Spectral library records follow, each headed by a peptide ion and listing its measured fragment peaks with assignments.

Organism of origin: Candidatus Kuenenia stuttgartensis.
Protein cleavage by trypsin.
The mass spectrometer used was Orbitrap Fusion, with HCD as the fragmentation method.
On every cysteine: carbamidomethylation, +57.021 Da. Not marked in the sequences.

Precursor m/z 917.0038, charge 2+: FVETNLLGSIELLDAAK
[
• 120.081:0.15 "F immonium"
• 123.557:0.04
• 123.559:0.05
• 123.670:0.05
• 131.159:0.05
• 131.161:0.06
• 131.280:0.05
• 139.484:0.06
• 139.551:0.05
• 139.614:0.05
• 148.625:0.05
• 148.652:0.04
• 148.699:0.05
• 148.703:0.05
• 148.767:0.05
• 158.771:0.04
• 158.852:0.05
• 169.913:0.05
• 170.103:0.05
• 173.469:0.06
• 173.474:0.07
• 178.054:0.09
• 182.179:0.05
• 182.264:0.06
• 196.014:0.05
• 196.134:0.05
• 196.242:0.05
• 210.026:0.06
• 211.379:0.05
• 216.099:0.06 "internal TN"
• 219.150:0.39 "a2"
• 228.557:0.04
• 228.624:0.05
• 228.913:0.04
• 247.145:0.23 "b2"
• 289.189:0.09 "y3"
• 324.154:0.04
• 327.132:0.07 "internal ETN-H2O"
• 329.184:0.06 "internal TNL"
• 345.142:0.08 "internal ETN"
• 376.188:0.09 "b3"
• 404.216:0.16 "y4"
• 440.216:0.07
• 458.227:0.09 "internal ETNL"
• 477.237:0.04 "b4"
• 517.301:0.10 "y5"
• 556.243:0.05
• 558.420:0.05
• 574.253:0.04 "b5-NH3"
• 630.385:0.12 "y6"
• 635.365:0.05
• 659.344:0.05
• 687.335:0.04 "b6-NH3"
• 704.365:0.13 "b6"
• 759.428:0.11 "y7"
• 872.513:0.10 "y8"
• 959.545:0.17 "y9"
• 998.556:0.04 "y10-H2O"
• 1016.567:1.00 "y10"
• 1129.651:0.67 "y11"
• 1242.736:0.18 "y12"
• 1356.780:0.13 "y13"
• 1457.827:0.13 "y14"
• 1586.870:0.08 "y15"
]
Conf.: 99%

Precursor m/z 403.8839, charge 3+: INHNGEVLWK
[
• 120.081:0.05
• 129.103:0.31 "y1-H2O"
• 130.066:0.06
• 130.087:0.38 "y1-NH3"
• 132.082:0.07
• 136.076:0.12
• 141.103:0.20
• 147.114:0.56 "y1"
• 152.108:0.06
• 159.093:1.00 "W immonium"
• 170.061:0.10
• 178.054:0.89
• 185.166:0.07
• 187.088:0.12
• 193.000:0.08
• 207.089:0.08
• 210.027:0.13
• 211.011:0.09
• 224.115:0.10 "internal NH-CO"
• 235.084:0.42
• 252.110:0.66 "internal NH"
• 272.177:0.19 "internal LW-CO"
• 288.172:0.27
• 298.157:0.14
• 300.172:0.17 "internal LW"
• 301.116:0.10 "internal NGE"
• 309.132:0.06 "internal HNG"
• 310.645:0.06
• 315.183:0.08 "y2-H2O"
• 316.167:0.24 "y2-NH3"
• 333.194:0.92 "y2"
• 349.127:0.12
• 365.195:0.14 "b3"
• 366.154:0.09 "internal NHN"
• 400.185:0.08 "internal NGEV"
• 406.149:0.08
• 421.149:0.06
• 423.176:0.14 "internal NHNG"
• 438.175:0.11 "internal HNGE"
• 446.278:0.39 "y3"
• 451.171:0.06
• 491.762:0.06 "y8^2"
• 507.197:0.07
• 518.166:0.10
• 519.234:0.12 "b5-NH3"
• 524.224:0.08
• 531.756:0.06
• 535.192:0.17
• 536.261:0.09 "b5"
• 545.347:0.20 "y4"
• 552.219:0.26
• 617.233:0.07
• 620.282:0.07
• 634.261:0.15
• 648.277:0.17 "b6-NH3"
• 651.288:0.22
• 665.304:0.20 "b6"
• 729.334:0.06
• 730.316:0.06
• 731.412:0.08 "y6"
• 747.345:0.11 "b7-NH3"
• 764.372:0.14 "b7"
• 822.415:0.08
• 845.457:0.13 "y7"
]
Conf.: 99%

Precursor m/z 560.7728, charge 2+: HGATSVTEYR
[
• 123.845:0.02
• 131.466:0.02
• 131.641:0.03
• 136.077:0.02 "Y immonium"
• 138.067:0.04
• 139.811:0.02
• 139.900:0.03
• 140.001:0.03
• 145.098:0.11 "internal AT-CO"
• 148.974:0.03
• 158.093:0.02 "y1-NH3"
• 159.076:0.03
• 159.124:0.02
• 160.044:0.05
• 167.094:0.07 "a2"
• 170.237:0.03
• 170.291:0.03
• 170.398:0.03
• 173.093:0.07 "internal AT"
• 173.470:0.04
• 175.120:0.08 "y1"
• 176.021:0.03
• 178.054:0.46
• 180.050:0.04
• 182.610:0.02
• 182.615:0.03
• 182.789:0.03
• 195.089:0.42 "b2"
• 196.388:0.03
• 196.394:0.02
• 196.455:0.03
• 210.026:0.14
• 211.787:0.03
• 211.997:0.03
• 212.042:0.03
• 212.092:0.02
• 248.115:0.13 "b3-H2O"
• 266.126:0.12 "b3"
• 270.694:0.02
• 271.030:0.02
• 295.867:0.03
• 307.145:0.05
• 321.157:0.04 "y2-NH3"
• 324.710:0.03
• 338.184:0.25 "y2"
• 349.164:0.05 "b4-H2O"
• 358.001:0.03
• 367.174:0.04 "b4"
• 418.178:0.03
• 535.257:0.05
• 551.770:0.23 "prec-H2O^2"
• 568.275:0.05 "y4"
• 634.324:0.03
• 667.344:0.04 "y5"
• 754.377:0.15 "y6"
• 765.356:0.04 "b8-H2O"
• 783.367:0.08 "b8"
• 820.389:0.09
• 855.424:0.29 "y7"
• 926.462:0.41 "y8"
• 939.456:0.03
• 949.433:0.09
• 965.474:0.04 "y9-H2O"
• 983.484:1.00 "y9"
]
Conf.: 99%

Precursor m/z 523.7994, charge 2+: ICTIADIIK
[
• 120.081:0.26
• 129.103:0.14 "y1-H2O"
• 131.119:0.34
• 131.533:0.06
• 133.044:0.08 "C(cam) immonium"
• 136.076:0.17
• 139.879:0.07
• 143.119:0.13
• 146.064:0.09
• 147.114:0.17 "y1"
• 157.134:0.10
• 159.093:0.07
• 159.229:0.06
• 170.399:0.07
• 177.103:0.24
• 178.054:0.38
• 182.792:0.06
• 196.307:0.06
• 196.582:0.08
• 199.182:0.09
• 201.125:0.08
• 203.119:0.25
• 210.026:0.52
• 212.022:0.10
• 215.140:0.10
• 227.177:0.07
• 229.119:0.12
• 246.128:0.11 "a2"
• 249.161:0.21
• 251.122:0.22
• 257.097:0.13
• 260.198:0.11 "y2"
• 262.087:0.06
• 263.141:0.10
• 270.833:0.06
• 274.124:0.23 "b2"
• 277.156:0.08
• 284.162:0.07
• 300.157:0.12 "internal IAD"
• 370.059:0.06
• 373.283:0.11 "y3"
• 375.171:0.08 "b3"
• 383.195:0.07
• 385.951:0.06
• 401.205:0.20 "internal TIAD"
• 412.749:0.06
• 413.240:0.07 "internal IADI"
• 467.260:0.10 "y8^2"
• 486.294:0.06
• 488.311:0.11 "y4"
• 496.279:0.12
• 504.015:0.18
• 508.254:0.11
• 514.290:0.12
• 559.348:0.29 "y5"
• 561.236:0.09
• 572.318:0.07
• 621.338:0.11
• 672.432:0.30 "y6"
• 674.321:0.07 "b6"
• 767.409:0.06
• 773.481:1.00 "y7"
• 843.357:0.15
• 933.512:0.49 "y8"
]
Conf.: 99%

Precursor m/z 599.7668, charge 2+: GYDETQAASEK
[
• 122.545:0.06
• 130.084:0.05 "y1-NH3"
• 130.113:0.04
• 136.076:0.32 "Y immonium"
• 138.260:0.04
• 138.342:0.05
• 138.368:0.05
• 138.418:0.05
• 147.114:0.07 "y1"
• 147.401:0.04
• 147.411:0.04
• 147.495:0.05
• 157.347:0.05
• 157.391:0.04
• 157.397:0.05
• 157.428:0.04
• 157.455:0.04
• 168.349:0.04
• 168.383:0.05
• 168.432:0.05
• 168.474:0.05
• 173.470:0.19
• 180.585:0.05
• 180.623:0.05
• 180.678:0.04
• 180.716:0.05
• 193.098:1.00 "a2"
• 194.247:0.05
• 194.352:0.05
• 194.403:0.04
• 209.535:0.04
• 209.590:0.05
• 209.640:0.06
• 210.026:0.04
• 217.083:0.05 "internal SE"
• 221.093:0.21 "b2"
• 226.528:0.04
• 226.749:0.06
• 245.078:0.11 "internal DE"
• 245.971:0.05
• 246.033:0.05
• 246.043:0.05
• 267.896:0.06
• 279.099:0.07 "internal YD"
• 292.497:0.04
• 292.809:0.06
• 321.366:0.05
• 336.121:0.15 "b3"
• 354.313:0.04
• 363.189:0.19 "y3"
• 392.579:0.05
• 429.247:0.07
• 434.227:0.14 "y4"
• 437.420:0.05
• 505.264:0.20 "y5"
• 616.296:0.06 "y6-NH3"
• 633.323:0.14 "y6"
• 723.119:0.05
• 734.372:0.36 "y7"
• 845.403:0.09 "y8-H2O"
• 863.415:0.21 "y8"
• 956.449:0.04
• 960.432:0.08 "y9-H2O"
• 978.442:0.56 "y9"
]
Conf.: 99%

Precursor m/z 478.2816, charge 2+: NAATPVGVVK
[
• 129.103:0.20 "y1-H2O"
• 130.087:0.08 "y1-NH3"
• 133.044:0.21
• 136.076:0.09
• 141.067:0.25
• 147.114:0.15 "y1"
• 149.014:0.05
• 158.093:0.83 "a2"
• 159.115:0.05
• 160.044:0.06
• 169.062:0.08 "b2-NH3"
• 169.134:0.06 "internal PV-CO"
• 173.093:0.06 "internal AT"
• 173.130:0.06
• 175.120:0.06
• 178.054:0.37
• 185.166:0.08
• 186.088:0.63 "b2"
• 197.130:0.09 "internal PV"
• 198.089:0.07
• 201.125:0.13
• 210.026:0.25
• 211.010:0.11
• 232.076:0.09
• 233.060:0.06
• 240.099:0.14 "b3-NH3"
• 246.182:0.15 "y2"
• 250.087:0.38
• 254.151:0.15 "internal PVG"
• 257.126:0.26 "b3"
• 299.701:0.11 "y6^2"
• 324.755:0.06
• 325.225:0.17
• 341.220:0.06 "y7-H2O^2"
• 345.251:0.05 "y3"
• 353.220:0.29 "internal PVGV"
• 355.199:0.05 "internal TPVG"
• 355.716:0.07
• 358.173:0.05 "b4"
• 376.739:0.06 "y8-H2O^2"
• 389.151:0.07
• 402.273:0.31 "y4"
• 417.249:0.06
• 425.745:0.18
• 426.274:0.05
• 436.258:0.05
• 452.252:0.06
• 452.289:0.15 "internal PVGVV"
• 454.268:0.11
• 501.342:0.08 "y5"
• 507.295:0.10
• 525.306:0.09
• 553.337:0.05
• 598.395:1.00 "y6"
• 600.350:0.06
• 606.364:0.07
• 613.371:0.11
• 681.433:0.05 "y7-H2O"
• 699.444:0.48 "y7"
• 752.470:0.13 "y8-H2O"
• 770.481:0.67 "y8"
• 833.493:0.07
• 841.519:0.08 "y9"
• 851.503:0.24
]
Conf.: 99%